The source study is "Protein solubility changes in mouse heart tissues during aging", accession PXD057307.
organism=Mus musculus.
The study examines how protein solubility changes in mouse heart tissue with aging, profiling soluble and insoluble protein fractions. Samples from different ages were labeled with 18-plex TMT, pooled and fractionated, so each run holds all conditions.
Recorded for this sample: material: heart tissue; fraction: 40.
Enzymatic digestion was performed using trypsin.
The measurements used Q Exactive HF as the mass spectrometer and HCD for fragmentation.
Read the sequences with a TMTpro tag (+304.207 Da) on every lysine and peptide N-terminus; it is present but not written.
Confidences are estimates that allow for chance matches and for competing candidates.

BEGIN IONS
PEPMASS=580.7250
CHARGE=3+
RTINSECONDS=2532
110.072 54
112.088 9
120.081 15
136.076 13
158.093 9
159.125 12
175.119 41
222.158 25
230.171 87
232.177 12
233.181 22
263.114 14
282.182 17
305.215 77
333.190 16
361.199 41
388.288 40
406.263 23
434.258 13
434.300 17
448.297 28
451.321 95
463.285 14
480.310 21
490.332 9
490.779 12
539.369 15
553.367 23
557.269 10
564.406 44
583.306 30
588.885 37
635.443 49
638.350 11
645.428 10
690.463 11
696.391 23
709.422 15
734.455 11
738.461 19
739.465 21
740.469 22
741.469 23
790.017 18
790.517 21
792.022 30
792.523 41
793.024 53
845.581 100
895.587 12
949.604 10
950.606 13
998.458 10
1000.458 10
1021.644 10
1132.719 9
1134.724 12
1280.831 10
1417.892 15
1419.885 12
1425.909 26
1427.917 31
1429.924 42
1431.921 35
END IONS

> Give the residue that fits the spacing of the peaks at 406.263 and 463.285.
The residue matching the gap of 57.022 is glycine (G), residue mass 57.021.

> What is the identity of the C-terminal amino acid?
Lysine, symbol K.

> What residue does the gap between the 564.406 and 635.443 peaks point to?
They sit 71.037 apart, and that matches alanine (A) (residue mass 71.037).

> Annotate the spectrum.
  845.581 y5
  451.321 y1
  305.215 whole tag
  635.443 y3
  564.406 y2
  588.885 b6²⁺
  448.297 b3²⁺
  406.263 b1
  553.367 b5²⁺
  282.182 internal PIA
  463.285 b2
  895.587 b3
  645.428 b7²⁺

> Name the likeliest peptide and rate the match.
TGKPIAIK (99%)